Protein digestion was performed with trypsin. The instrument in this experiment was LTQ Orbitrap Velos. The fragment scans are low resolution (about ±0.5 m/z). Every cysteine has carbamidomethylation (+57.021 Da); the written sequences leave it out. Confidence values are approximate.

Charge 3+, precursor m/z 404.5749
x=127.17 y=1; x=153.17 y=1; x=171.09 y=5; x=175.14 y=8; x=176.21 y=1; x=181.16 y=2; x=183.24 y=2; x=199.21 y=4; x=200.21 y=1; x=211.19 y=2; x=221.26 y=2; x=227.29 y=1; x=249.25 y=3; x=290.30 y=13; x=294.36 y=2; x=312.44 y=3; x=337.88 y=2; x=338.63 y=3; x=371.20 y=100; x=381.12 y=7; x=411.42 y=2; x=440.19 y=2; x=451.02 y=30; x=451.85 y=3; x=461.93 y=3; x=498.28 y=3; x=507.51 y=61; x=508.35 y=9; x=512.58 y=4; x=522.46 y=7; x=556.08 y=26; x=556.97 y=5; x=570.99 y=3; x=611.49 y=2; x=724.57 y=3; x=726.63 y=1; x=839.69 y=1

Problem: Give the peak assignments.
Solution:
| m/z | ion |
|---|---|
| 175.14 | y1 +R |
| 451.02 | y7++ |
| 507.51 | y8++ +L |
| 556.08 | y9++ +P |
| 371.20 | y9+++ |
| 199.21 | b2 +TP |
| 440.19 | b4 +LK |
| 294.36 | b3-H2O |
| 461.93 | b8-H2O++ |
| 171.09 | a2 |

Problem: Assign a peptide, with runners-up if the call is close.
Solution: TPLKKDEKPR
Match confidence: 0.99

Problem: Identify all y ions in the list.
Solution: y1, y7, y8 and y9.

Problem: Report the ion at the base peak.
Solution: The peak at m/z 371.20 is the ion y9+++, which here means the last 9 residues (PLKKDEKPR), charge 3+.